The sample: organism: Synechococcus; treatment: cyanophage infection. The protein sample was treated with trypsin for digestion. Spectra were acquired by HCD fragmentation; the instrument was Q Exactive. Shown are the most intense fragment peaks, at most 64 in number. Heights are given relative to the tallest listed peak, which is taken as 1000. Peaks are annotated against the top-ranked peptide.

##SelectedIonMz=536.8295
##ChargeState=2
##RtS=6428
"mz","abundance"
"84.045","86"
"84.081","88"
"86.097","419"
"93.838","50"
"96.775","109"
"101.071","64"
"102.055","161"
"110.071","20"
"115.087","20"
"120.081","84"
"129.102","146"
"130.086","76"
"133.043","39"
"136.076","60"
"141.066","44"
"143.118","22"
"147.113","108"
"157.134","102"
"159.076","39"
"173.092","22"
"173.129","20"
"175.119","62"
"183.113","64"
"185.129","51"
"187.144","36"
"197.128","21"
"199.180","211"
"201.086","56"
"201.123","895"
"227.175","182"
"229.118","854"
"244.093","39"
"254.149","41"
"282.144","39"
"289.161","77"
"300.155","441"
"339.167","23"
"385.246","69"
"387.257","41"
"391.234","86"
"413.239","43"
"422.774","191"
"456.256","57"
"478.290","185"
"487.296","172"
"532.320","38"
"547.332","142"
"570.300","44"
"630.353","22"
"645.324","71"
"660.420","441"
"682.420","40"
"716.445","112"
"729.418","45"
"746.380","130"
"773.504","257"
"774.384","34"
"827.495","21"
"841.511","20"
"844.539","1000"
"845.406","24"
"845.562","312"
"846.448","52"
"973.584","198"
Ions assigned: 147.113 (y1), 391.234 (y3), 547.332 (y4), 660.420 (y5), 773.504 (y6), 387.257 (y6^2), 844.539 (y7), 422.774 (y7^2), 973.584 (y8), 487.296 (y8^2), 229.118 (b2), 300.155 (b3), 413.239 (b4), 682.420 (b6), 129.102 (y1-H2O), 130.086 (y1-NH3), 478.290 (y8-H2O^2), 282.144 (b3-H2O), 201.123 (a2), 385.246 (a4), 157.134 (int. AI-CO), 173.092 (int. EA-CO), 185.129 (int. AI), 199.180 (int. II-CO), 201.086 (int. EA), 227.175 (int. II), 84.045 (immonium E-H2O), 84.081 (immonium K-NH3), 86.097 (immonium L/I), 102.055 (immonium E), 120.081 (immonium F)
Match: VEAIIRPFK
Probability: 99%
Mods: none; Chemical formula: C51H85N13O12; Monoisotopic mass: 1071.6441 Da; Intensity explained: 79%; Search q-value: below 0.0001; Neutral mass: 1071.644 Da; Order not shown by the fragments: P7-F8